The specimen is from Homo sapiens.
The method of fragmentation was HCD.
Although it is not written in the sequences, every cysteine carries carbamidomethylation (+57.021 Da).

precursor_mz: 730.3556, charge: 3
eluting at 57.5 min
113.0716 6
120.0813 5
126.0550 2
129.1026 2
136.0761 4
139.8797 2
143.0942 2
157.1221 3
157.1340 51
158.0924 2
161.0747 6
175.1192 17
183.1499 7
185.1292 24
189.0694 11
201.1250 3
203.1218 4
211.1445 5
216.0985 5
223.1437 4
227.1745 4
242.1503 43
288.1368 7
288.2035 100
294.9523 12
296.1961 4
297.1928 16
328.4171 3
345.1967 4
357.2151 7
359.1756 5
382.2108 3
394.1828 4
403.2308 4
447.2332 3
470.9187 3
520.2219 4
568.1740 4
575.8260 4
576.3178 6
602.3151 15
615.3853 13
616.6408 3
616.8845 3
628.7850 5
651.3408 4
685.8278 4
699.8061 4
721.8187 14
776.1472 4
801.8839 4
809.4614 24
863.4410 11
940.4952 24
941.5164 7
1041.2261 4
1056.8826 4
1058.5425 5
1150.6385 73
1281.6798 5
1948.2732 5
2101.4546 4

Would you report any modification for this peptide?
Yes, report oxidation on M9.

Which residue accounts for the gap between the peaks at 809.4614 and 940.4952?
With a residue mass of 131.0405, methionine (M) matches the gap of 131.0338.

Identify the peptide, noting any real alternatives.
AIGMVDSSM[+15.9949]MPIMGHLVDLR, strong; or AIGMVDSSMM[+15.9949]PIMGHLVDLR, very weak; or AIGM[+15.9949]VDSSMMPIMGHLVDLR, very weak
The fragments leave the site open.

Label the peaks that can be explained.
288.20,y2
1150.64,y10
157.13,a2
242.15,b3
185.13,b2
809.46,y7
940.50,y8
175.12,y1
615.39,y5
189.07,int GM
288.14,int GMV
183.15,int PI-CO
161.07,int GM-CO
211.14,int PI
1281.68,y11
403.23,y3
575.83,y10^2
801.88,y14^2
158.09,y1-NH3

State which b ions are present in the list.
b2 and b3.

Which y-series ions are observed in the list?
y1, y2, y3, y5, y7, y8, y10, y11 and y14.